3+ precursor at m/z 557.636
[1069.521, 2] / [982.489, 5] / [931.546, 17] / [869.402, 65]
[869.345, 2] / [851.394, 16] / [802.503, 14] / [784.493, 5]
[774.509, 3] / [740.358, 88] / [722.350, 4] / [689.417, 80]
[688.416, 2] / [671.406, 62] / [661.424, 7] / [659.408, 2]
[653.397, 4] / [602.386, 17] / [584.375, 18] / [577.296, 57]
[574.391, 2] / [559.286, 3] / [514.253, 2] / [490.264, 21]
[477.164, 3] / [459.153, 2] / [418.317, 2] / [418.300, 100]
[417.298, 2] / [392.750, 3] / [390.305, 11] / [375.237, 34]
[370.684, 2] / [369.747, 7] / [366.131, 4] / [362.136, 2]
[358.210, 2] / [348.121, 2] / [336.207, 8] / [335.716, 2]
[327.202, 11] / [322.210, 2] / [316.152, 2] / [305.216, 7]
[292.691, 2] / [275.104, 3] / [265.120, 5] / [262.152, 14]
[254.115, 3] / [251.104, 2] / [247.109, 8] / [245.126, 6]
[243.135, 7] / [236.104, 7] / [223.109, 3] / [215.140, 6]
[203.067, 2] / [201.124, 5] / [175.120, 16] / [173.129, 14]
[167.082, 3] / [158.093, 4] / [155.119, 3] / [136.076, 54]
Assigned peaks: {"y1": 175.12, "y2": 262.15, "y3": 375.24, "y4": 490.26, "y5": 577.30, "y6": 740.36, "y6++": 370.68, "y7": 869.40, "y8": 982.49, "y9": 1069.52, "b1": 418.30, "b3": 602.39, "b4": 689.42, "b5": 802.50, "b6": 931.55, "y1-NH3": 158.09, "y2-NH3": 245.13, "y3-NH3": 358.21, "y5-H2O": 559.29, "y6-H2O": 722.35, "y7-H2O": 851.39, "b3-H2O": 584.38, "b4-H2O": 671.41, "b5-H2O": 784.49, "a1": 390.31, "a3": 574.39, "a4": 661.42, "a5": 774.51, "int(SI-CO)": 173.13, "int(SI)": 201.12, "int(SD)": 203.07, "int(IE-CO)": 215.14, "int(YS-CO)": 223.11, "int(IE)": 243.14, "int(YS)": 251.10, "int(SDL)": 316.15, "int(YSD-H2O)": 348.12, "int(YSD)": 366.13, "int(PSSIE)": 514.25, "Y immonium": 136.08, "intact tag": 305.22}
Sequences that fit:
  (tmtpro)-LPSSIEYSDLSR [0.99]
PTMs: a TMTpro tag on the N-terminus
Molecular formula: C67[13C]7H120N16[15N]2O25
Cleavages seen: 10 of 11
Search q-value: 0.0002
Source protein: Ubiquitin-protein ligase E3C (Ube3c, Q80U95)
Position in protein: 219-230
Organism: Mus musculus
Observed mass: 1669.886 Da

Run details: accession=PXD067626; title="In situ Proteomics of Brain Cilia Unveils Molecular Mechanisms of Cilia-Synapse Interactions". The biological material was derived from Mus musculus. Sample details: extract: streptavidin-enriched biotinylated proteins; fraction: fraction 5. Proteolysis was carried out with trypsin. The technique used to fragment the peptides was HCD.